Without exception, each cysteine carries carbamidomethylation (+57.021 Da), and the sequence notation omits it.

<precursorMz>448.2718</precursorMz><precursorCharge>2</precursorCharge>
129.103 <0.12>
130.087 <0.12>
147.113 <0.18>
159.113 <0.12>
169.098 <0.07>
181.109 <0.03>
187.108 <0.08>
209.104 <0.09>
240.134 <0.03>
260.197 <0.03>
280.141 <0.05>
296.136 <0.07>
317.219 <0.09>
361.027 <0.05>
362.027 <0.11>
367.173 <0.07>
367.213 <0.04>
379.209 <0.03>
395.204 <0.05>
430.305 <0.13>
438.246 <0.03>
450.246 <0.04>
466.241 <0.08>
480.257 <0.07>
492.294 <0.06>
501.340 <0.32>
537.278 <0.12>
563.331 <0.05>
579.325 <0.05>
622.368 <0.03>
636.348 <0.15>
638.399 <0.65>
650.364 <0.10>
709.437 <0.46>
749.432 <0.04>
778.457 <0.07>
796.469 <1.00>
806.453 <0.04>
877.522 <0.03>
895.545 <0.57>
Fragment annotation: 147.113 is y1 | 260.197 is y2 | 317.219 is y3 | 430.305 is y4 | 501.340 is y5 | 638.399 is y6 | 709.437 is y7 | 796.469 is y8 | 187.108 is b2 | 395.204 is b4 | 466.241 is b5 | 579.325 is b6 | 636.348 is b7 | 749.432 is b8 | 129.103 is y1-H2O | 130.087 is y1-NH3 | 778.457 is y8-H2O | 169.098 is b2-H2O | 240.134 is b3-H2O | 159.113 is a2 | 367.213 is a4 | 438.246 is a5 | 181.109 is internal AH-CO | 209.104 is internal AH | 280.141 is internal AHA | 296.136 is internal SAH | 367.173 is internal SAHA | 379.209 is internal HALG
Peptide matches:
1. VSAHALGLK	confident, 99%
PTMs: none | Calculated monoisotopic mass: 894.5287 Da | Error: +0.4 ppm | Cleavages seen: 8 of 8 | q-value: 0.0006 | Source protein: Ubiquitin carboxyl-terminal hydrolase (LOC113501723, A0A7E5WEZ2) | Taxon: Trichoplusia ni | Measured neutral mass: 894.529 Da

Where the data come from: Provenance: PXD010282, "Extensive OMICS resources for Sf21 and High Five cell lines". Species listed for the study: Spodoptera frugiperda and Trichoplusia ni. Recorded for this sample: strain: High Five; material: cells; extract: tryptic peptides, high pH reversed-phase prefractionated; method: MaxQuant Andromeda peak list, HCD FTMS. Proteolysis was carried out with trypsin. The software merged each recognised isotope cluster into one peak at charge 1.